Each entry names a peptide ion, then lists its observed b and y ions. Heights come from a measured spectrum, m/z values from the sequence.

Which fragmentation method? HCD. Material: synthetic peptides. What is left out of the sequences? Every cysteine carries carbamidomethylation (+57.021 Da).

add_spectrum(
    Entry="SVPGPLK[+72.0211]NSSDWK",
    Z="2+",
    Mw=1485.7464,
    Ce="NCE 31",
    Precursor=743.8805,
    mzs=np.array([147.113, 187.108, 284.160, 333.192, 341.182, 448.219, 525.267, 535.251, 573.793, 602.304, 622.283, 650.830, 700.364, 736.326, 936.442, 1039.542, 1049.526, 1146.579, 1203.600, 1300.653]),
    intensities=np.array([210, 63, 19, 405, 13, 13, 29, 23, 182, 69, 51, 999, 27, 140, 116, 2, 24, 41, 78, 87]),
    label=["y1", "b2", "b3", "y2", "b4", "y3", "y8(2+)", "y4", "y9(2+)", "y10(2+)", "y5", "y11(2+)", "y12(2+)", "y6", "y7", "b10", "y8", "y9", "y10", "y11"]
)

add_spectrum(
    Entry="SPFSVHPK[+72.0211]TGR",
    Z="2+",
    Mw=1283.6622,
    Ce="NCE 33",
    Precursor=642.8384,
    mzs=np.array([175.119, 185.092, 232.140, 315.682, 332.160, 333.188, 384.212, 419.193, 433.746, 477.262, 518.261, 533.304, 550.796, 599.322, 630.357, 655.320, 767.416, 866.484, 952.489, 953.516, 1100.585]),
    intensities=np.array([221, 211, 17, 43, 129, 44, 150, 130, 47, 76, 44, 28, 128, 140, 999, 86, 662, 165, 23, 330, 223]),
    label=["y1", "b2", "y2", "y5(2+)", "b3", "y3", "y6(2+)", "b4", "y7(2+)", "y8(2+)", "b5", "y4", "y9(2+)", "y10(2+)", "y5", "b6", "y6", "y7", "b8", "y8", "y9"]
)

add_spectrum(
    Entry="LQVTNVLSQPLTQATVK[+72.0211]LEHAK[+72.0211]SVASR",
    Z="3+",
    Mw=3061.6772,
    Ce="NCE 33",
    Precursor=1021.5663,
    mzs=np.array([175.119, 242.150, 262.151, 333.188, 341.218, 432.257, 442.266, 464.254, 519.289, 556.309, 585.317, 655.377, 685.375, 719.405, 734.910, 768.461, 785.433, 790.442, 820.952, 855.493, 884.981, 927.501, 935.505, 983.552, 992.047, 1040.573, 1056.543, 1104.603, 1148.119, 1169.627, 1204.661, 1254.195, 1311.216, 1361.740, 1369.743, 1411.275, 1468.812, 1569.859, 1640.897, 1768.955, 1870.003, 1983.087]),
    intensities=np.array([77, 622, 44, 98, 140, 46, 44, 13, 139, 78, 8, 151, 31, 121, 21, 36, 52, 190, 56, 17, 70, 306, 162, 31, 38, 999, 293, 48, 268, 298, 270, 67, 47, 95, 425, 19, 145, 253, 196, 105, 92, 14]),
    label=["y1", "b2", "y2", "y3", "b3", "y4", "b4", "y8(2+)", "y5", "b5", "y10(2+)", "b6", "y11(2+)", "y6", "y12(2+)", "b7", "y13(2+)", "y7", "y14(2+)", "b8", "y15(2+)", "y8", "y16(2+)", "b9", "y17(2+)", "y18(2+)", "y9", "y19(2+)", "y20(2+)", "y10", "y21(2+)", "y22(2+)", "y23(2+)", "y24(2+)", "y11", "y25(2+)", "y12", "y13", "y14", "y15", "y16", "y17"]
)

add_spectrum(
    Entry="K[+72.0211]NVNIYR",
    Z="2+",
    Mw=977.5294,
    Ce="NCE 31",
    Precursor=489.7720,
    mzs=np.array([175.119, 315.166, 321.184, 338.182, 414.235, 451.266, 528.278, 565.309, 641.362, 664.378, 778.421, 804.425]),
    intensities=np.array([380, 612, 7, 557, 167, 219, 37, 756, 51, 999, 825, 8]),
    label=["y1", "b2", "b5(2+)", "y2", "b3", "y3", "b4", "y4", "b5", "y5", "y6", "b6"]
)

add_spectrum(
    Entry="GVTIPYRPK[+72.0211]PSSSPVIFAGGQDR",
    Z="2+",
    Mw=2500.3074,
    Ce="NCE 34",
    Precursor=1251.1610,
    mzs=np.array([157.097, 175.119, 258.145, 475.226, 532.247, 603.284, 750.353, 787.446, 863.437, 935.992, 1059.558, 1066.050, 1084.615, 1122.592, 1146.590, 1222.650, 1233.622, 1355.732, 1417.707, 1442.764, 1638.885, 1714.876, 1751.969, 1899.037, 1970.075]),
    intensities=np.array([94, 999, 462, 79, 118, 114, 146, 195, 73, 40, 237, 126, 137, 75, 97, 49, 140, 55, 333, 87, 56, 436, 87, 64, 45]),
    label=["b2", "y1", "b3", "y4", "y5", "y6", "y7", "b7", "y8", "y17(2+)", "y10", "y19(2+)", "b9", "y20(2+)", "y11", "y22(2+)", "y12", "b12", "y14", "b13", "b15", "y16", "b16", "b17", "b18"]
)

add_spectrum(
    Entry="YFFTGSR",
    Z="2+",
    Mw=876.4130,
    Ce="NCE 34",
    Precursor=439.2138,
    mzs=np.array([175.119, 262.151, 284.148, 311.139, 319.172, 420.220, 567.289, 714.357]),
    intensities=np.array([257, 18, 69, 79, 121, 327, 999, 316]),
    label=["y1", "y2", "y5(2+)", "b2", "y3", "y4", "y5", "y6"]
)

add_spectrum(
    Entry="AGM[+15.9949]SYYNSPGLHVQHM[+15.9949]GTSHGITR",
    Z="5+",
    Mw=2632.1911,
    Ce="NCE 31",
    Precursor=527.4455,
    mzs=np.array([129.066, 175.119, 195.115, 276.101, 276.167, 363.133, 371.514, 414.720, 446.272, 488.237, 492.909, 526.197, 530.604, 549.611, 556.767, 581.962, 610.972, 620.796, 648.987, 670.330, 689.260, 697.314, 738.860, 771.411, 795.402, 803.303, 823.913, 828.432, 872.439, 915.955, 972.977, 975.468, 1044.409, 1054.508, 1339.654]),
    intensities=np.array([151, 401, 25, 201, 101, 104, 25, 117, 289, 230, 180, 122, 46, 190, 293, 999, 184, 92, 15, 276, 64, 4, 80, 64, 91, 115, 70, 157, 151, 49, 43, 52, 15, 4, 11]),
    label=["b2", "y1", "y5(3+)", "b3", "y2", "b4", "y10(3+)", "y8(2+)", "y4", "y9(2+)", "y13(3+)", "b5", "y14(3+)", "y15(3+)", "y10(2+)", "y16(3+)", "y17(3+)", "y11(2+)", "y18(3+)", "y12(2+)", "b6", "b13(2+)", "y13(2+)", "y7", "y14(2+)", "b7", "y15(2+)", "y8", "y16(2+)", "y17(2+)", "y18(2+)", "y9", "b10", "y19(2+)", "y12"]
)

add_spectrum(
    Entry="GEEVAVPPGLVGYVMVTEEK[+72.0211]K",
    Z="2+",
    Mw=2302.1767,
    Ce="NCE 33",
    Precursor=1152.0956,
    mzs=np.array([147.113, 187.071, 316.114, 347.229, 415.182, 476.271, 486.219, 585.288, 605.314, 682.341, 706.362, 805.430, 811.429, 859.955, 936.471, 1035.539, 1198.602, 1255.624, 1354.692, 1524.798, 1621.851, 1718.903]),
    intensities=np.array([188, 478, 782, 396, 360, 111, 545, 136, 90, 79, 217, 103, 99, 999, 281, 137, 114, 330, 170, 210, 233, 943]),
    label=["y1", "b2", "b3", "y2", "b4", "y3", "b5", "b6", "y4", "b7", "y5", "y6", "y14(2+)", "y15(2+)", "y7", "y8", "y9", "y10", "y11", "y13", "y14", "y15"]
)

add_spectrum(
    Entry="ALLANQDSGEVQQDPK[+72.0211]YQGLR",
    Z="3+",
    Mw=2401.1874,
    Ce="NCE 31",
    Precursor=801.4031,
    mzs=np.array([175.119, 185.128, 288.203, 298.213, 318.677, 345.224, 369.250, 467.261, 473.283, 483.293, 524.775, 611.351, 636.346, 652.833, 726.378, 795.400, 813.410, 836.462, 870.432, 896.429, 933.515, 960.458, 965.463, 999.474, 1017.480, 1029.492, 1048.542, 1098.543, 1176.601, 1226.601, 1304.659, 1354.660, 1403.728, 1469.687, 1532.770, 1791.851]),
    intensities=np.array([202, 250, 60, 139, 2, 164, 91, 435, 184, 47, 9, 47, 204, 7, 32, 10, 41, 44, 7, 90, 999, 6, 4, 154, 10, 5, 263, 70, 167, 16, 58, 4, 4, 2, 10, 19]),
    label=["y1", "b2", "y2", "b3", "y5(2+)", "y3", "b4", "y7(2+)", "y4", "b5", "y8(2+)", "b6", "y5", "y10(2+)", "b7", "y13(2+)", "b8", "y6", "b9", "y15(2+)", "y7", "y16(2+)", "b17(2+)", "b10", "y17(2+)", "b18(2+)", "y8", "b11", "y9", "b12", "y10", "b13", "y11", "b14", "y12", "y15"]
)

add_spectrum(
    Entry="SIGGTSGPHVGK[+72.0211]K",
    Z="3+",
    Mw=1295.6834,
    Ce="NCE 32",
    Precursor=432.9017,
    mzs=np.array([147.113, 201.123, 258.145, 315.166, 320.692, 347.229, 369.219, 397.693, 397.730, 404.250, 416.214, 441.246, 447.227, 491.769, 503.319, 520.280, 548.791, 640.378, 737.430, 794.452, 881.484, 893.448, 950.469, 982.532]),
    intensities=np.array([248, 307, 47, 6, 19, 49, 77, 2, 101, 270, 39, 211, 34, 157, 164, 154, 999, 58, 132, 159, 188, 2, 62, 7]),
    label=["y1", "b2", "b3", "b4", "y5(2+)", "y2", "y6(2+)", "b9(2+)", "y7(2+)", "y3", "b5", "y8(2+)", "b10(2+)", "y9(2+)", "y4", "y10(2+)", "y11(2+)", "y5", "y6", "y7", "y8", "b10", "b11", "y9"]
)

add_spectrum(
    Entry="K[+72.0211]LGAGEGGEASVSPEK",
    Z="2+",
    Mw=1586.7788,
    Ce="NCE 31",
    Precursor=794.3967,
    mzs=np.array([147.113, 276.155, 314.207, 371.229, 373.208, 442.266, 460.240, 499.287, 515.246, 559.309, 609.286, 628.330, 646.341, 717.378, 846.420, 871.416, 903.442, 942.453, 960.463, 1029.485, 1089.506, 1146.527, 1215.585, 1217.564, 1274.586, 1387.670, 1441.681]),
    intensities=np.array([280, 116, 493, 479, 608, 156, 497, 34, 18, 46, 33, 31, 134, 152, 77, 31, 159, 14, 417, 48, 32, 316, 7, 158, 999, 31, 22]),
    label=["y1", "y2", "b2", "b3", "y3", "b4", "y4", "b5", "b11(2+)", "y5", "y13(2+)", "b6", "y6", "y7", "y8", "b9", "y9", "b10", "y10", "b11", "y11", "y12", "b13", "y13", "y14", "y15", "b15"]
)